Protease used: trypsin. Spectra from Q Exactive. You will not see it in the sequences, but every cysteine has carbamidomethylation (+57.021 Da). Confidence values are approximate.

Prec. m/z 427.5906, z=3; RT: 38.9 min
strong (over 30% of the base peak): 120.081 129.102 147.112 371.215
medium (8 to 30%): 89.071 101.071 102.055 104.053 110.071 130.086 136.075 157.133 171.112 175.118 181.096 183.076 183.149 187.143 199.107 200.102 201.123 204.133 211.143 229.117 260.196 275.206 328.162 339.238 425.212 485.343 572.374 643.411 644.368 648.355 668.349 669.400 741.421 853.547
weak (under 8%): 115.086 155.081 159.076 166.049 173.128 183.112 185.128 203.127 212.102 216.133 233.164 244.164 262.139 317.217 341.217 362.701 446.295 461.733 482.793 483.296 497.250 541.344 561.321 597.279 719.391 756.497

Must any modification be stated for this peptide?
No, there is none to report.

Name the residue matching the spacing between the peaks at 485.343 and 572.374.
The difference is 87.031, which corresponds to serine (S), residue mass 87.032.

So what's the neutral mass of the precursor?
Computed: 1279.750 Da. Method: (m/z − 1.00728) × 3.

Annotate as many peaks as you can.
147.112 = y1; 275.206 = y2; 485.343 = y4; 572.374 = y5; 643.411 = y6; 756.497 = y7; 853.547 = y8; 200.102 = b2; 129.102 = y1-H2O; 130.086 = y1-NH3; 482.793 = y9-H2O^2+; 183.076 = b2-NH3; 339.238 = internal-PLK; 101.071 = Q immonium; 102.055 = E immonium; 483.296 = y9-H2O^2+ M+1

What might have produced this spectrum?
AQVEPLASPLKK
Confidence in the match: probable, 90%
Close rivals: ALQDPIASPLKK, unlikely, 10%

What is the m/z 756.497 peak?
m/z 756.497 represents y7, namely the last 7 residues (LASPLKK), charge 1+.

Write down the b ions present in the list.
b2.